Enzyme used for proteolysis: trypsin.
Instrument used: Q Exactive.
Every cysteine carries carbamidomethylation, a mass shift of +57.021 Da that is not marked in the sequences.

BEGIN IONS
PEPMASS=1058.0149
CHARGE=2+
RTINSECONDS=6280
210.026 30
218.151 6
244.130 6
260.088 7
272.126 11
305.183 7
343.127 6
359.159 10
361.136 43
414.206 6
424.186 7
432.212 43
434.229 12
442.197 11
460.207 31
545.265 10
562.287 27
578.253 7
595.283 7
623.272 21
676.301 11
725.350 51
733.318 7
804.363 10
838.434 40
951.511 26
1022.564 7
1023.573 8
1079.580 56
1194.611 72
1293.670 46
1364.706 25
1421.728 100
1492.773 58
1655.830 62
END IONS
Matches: {"TSDGVYAGAVDGALLYQESAK": 0.99}
Modified residues: none
Formula: C92H143N23O34
Mass error: -0.7 ppm
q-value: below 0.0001
Neutral mass: 2114.015 Da
Residues whose order the peaks leave open: T1-G4, A20-K21
Fragment ions:
y14: 1421.728
y11: 1194.611
y16: 1655.830
y15: 1492.773
y10: 1079.580
y6: 725.350
y12: 1293.670
a5: 432.212
b4: 361.136
y7: 838.434
b5: 460.207
y5: 562.287
y8: 951.511
y13: 1364.706
b6: 623.272
y4: 434.229
int DGV: 272.126
b7-H2O: 676.301
b5-H2O: 442.197
b9-H2O: 804.363
int SDGV: 359.159
y5-NH3: 545.265
y9 iso1: 1023.573
y9: 1022.564
b8-H2O: 733.318
int SDG: 260.088
y3: 305.183
y2: 218.151
b4-H2O: 343.127